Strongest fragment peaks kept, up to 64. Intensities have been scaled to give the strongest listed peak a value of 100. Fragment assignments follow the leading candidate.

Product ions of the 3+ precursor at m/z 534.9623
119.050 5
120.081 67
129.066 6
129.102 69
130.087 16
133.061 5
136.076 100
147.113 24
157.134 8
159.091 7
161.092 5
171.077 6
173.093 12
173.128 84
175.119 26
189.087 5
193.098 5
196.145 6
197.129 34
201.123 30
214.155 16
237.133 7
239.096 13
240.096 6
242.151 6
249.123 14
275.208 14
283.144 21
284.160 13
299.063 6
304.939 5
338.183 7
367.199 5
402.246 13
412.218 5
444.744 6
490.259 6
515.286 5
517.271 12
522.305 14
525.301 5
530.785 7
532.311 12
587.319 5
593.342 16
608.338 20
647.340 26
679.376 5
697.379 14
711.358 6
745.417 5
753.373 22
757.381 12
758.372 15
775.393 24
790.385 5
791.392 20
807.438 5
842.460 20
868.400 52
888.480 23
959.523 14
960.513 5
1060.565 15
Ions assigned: 147.113 y1+ +K | 275.208 y2+ +K | 532.311 y4+ +QE | 647.340 y5+ +D | 775.393 y6+ +Q | 888.480 y7+ +L | 444.744 y7++ | 959.523 y8+ +A | 1060.565 y9+ +T | 530.785 y9++ | 587.319 y10++ +L | 242.151 b2+ +QL | 129.102 y1-H2O+ | 130.087 y1-NH3+ | 515.286 y4-NH3+ | 757.381 y6-H2O+ | 758.372 y6-NH3+ | 412.218 b4-H2O+ | 525.301 b5-H2O+ | 697.379 b7-H2O+ | 214.155 a2+
What it could be: {"QLTSLTALQDQEKK": "99%"}
Elemental formula: C68H119N19O25
Calculated mass: 1601.8625 Da
Protein match: Uncharacterized protein (DPMN_083583, A0A9D3YCU6)
Species: Dreissena polymorpha
Precursor neutral mass: 1601.865 Da
Residues the ladder does not order: Q1-L2, T3-S4, Q11-E12

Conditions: The analysed material came from Dreissena polymorpha. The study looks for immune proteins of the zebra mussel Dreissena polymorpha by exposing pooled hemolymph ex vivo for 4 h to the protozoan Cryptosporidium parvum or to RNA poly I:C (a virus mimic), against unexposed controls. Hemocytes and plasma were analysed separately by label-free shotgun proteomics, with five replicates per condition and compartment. Digested with trypsin. The peptides were measured on Q Exactive HF.